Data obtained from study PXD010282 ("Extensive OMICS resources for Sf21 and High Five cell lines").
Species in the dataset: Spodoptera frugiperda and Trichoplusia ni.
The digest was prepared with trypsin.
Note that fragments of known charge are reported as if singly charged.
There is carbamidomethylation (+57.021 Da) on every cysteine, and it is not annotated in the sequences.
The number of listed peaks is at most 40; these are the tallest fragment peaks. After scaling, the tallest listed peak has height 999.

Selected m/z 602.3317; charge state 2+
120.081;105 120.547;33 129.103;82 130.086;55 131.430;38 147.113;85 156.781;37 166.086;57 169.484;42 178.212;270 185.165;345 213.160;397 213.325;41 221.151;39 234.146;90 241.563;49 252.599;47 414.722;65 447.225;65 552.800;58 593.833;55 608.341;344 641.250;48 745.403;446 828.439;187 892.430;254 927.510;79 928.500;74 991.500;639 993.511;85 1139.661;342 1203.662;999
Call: VLVM[Oxidation]HGGLFSK (confidence 0.99)
Formula: C55H90N14O14S | Theoretical neutral mass: 1202.6482 Da | Precursor mass error: +0.6 ppm | Measured neutral mass: 1202.649 Da | Residues the ladder does not order: G6-F9
Peak labels: 1203.66 precursor; 991.50 y9; 745.40 y7; 213.16 b2; 185.17 a2; 608.34 y6; 892.43 y8; 828.44 y8-CH4SO; 120.08 Imm-F; 234.15 y2; 147.11 y1; 129.10 y1-H2O; 927.51 y9-CH4SO; 552.80 y10^2; 130.09 y1-NH3